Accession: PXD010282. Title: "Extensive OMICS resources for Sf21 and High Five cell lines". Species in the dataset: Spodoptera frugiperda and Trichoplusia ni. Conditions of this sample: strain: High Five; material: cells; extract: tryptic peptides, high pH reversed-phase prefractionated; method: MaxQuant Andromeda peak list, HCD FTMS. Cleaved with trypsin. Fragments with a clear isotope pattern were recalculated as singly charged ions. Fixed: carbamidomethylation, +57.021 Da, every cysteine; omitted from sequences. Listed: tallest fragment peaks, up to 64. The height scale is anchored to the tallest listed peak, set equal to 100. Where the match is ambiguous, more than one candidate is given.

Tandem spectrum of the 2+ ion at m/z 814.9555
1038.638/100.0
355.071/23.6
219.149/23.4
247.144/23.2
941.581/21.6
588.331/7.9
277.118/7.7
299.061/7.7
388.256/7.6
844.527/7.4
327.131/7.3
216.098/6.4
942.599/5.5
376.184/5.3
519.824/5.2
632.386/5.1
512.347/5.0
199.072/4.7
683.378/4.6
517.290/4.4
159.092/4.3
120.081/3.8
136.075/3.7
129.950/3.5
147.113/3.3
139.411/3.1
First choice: VFESQPPPQLVFLK (prob. 0.90)
Theoretical neutral mass: 1627.8974 Da | Precursor error: -0.6 ppm | Share of listed intensity explained: 69% | Bonds covered: 6 of 13 | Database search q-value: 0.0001 | Protein: Poly [ADP-ribose] polymerase (LOC113495048, A0A7E5VMM1) | Species: Trichoplusia ni | Measured neutral mass: 1627.896 Da
Peaks accounted for:
  147.113 y1 +K
  844.527 y7
  941.581 y8 +P
  1038.638 y9 +P
  519.824 y9++
  247.144 b2 +VF
  376.184 b3 +E
  683.378 y12-NH3++
  219.149 a2
  216.098 internal SQ
  277.118 internal FE
  120.081 Imm-F